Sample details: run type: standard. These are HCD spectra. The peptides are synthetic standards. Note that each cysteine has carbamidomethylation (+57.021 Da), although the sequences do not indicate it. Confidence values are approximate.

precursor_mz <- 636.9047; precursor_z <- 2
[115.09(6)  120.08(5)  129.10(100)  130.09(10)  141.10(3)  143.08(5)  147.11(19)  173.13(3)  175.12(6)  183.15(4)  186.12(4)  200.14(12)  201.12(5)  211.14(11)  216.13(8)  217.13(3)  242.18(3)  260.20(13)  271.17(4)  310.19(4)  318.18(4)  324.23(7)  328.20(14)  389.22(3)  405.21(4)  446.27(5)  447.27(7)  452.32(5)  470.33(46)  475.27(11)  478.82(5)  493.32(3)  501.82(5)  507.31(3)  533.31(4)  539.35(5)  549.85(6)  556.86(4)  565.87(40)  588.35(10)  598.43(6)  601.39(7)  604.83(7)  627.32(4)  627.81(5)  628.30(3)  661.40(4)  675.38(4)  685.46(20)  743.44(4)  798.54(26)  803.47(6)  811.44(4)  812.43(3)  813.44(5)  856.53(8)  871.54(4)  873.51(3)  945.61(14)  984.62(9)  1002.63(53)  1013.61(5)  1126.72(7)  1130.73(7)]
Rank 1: AAKGFLSKPLIK
Conf.: 99%
PTMs: none | Elemental formula: C61H105N15O14 | Bonds covered: 10 of 11
Marked peaks: {"129.10": "y1-H2O+", "1002.63": "y9+", "470.33": "y4+", "565.87": "y10++", "798.54": "y7+", "685.46": "y6+", "147.11": "y1+", "945.61": "y8+", "328.20": "b4+", "260.20": "y2+", "200.14": "internal AK", "211.14": "internal PL", "475.27": "b5+", "588.35": "b6+", "130.09": "y1-NH3+", "984.62": "y9-H2O+", "216.13": "internal SK", "601.39": "y11++", "324.23": "internal PLI", "1130.73": "y10+", "447.27": "a5+", "598.43": "y5+", "803.47": "b8+", "115.09": "a2+", "452.32": "y4-H2O+", "501.82": "y9++", "1013.61": "b10+", "201.12": "internal LS", "446.27": "internal KGFL", "120.08": "immonium F", "143.08": "b2+", "271.17": "b3+", "318.18": "internal GFL", "405.21": "internal GFLS", "556.86": "y10-H2O++", "310.19": "b4-H2O+", "183.15": "internal PL-CO", "186.12": "internal KG", "675.38": "b7+", "507.31": "b10++", "242.18": "y2-H2O+", "173.13": "internal LS-CO"}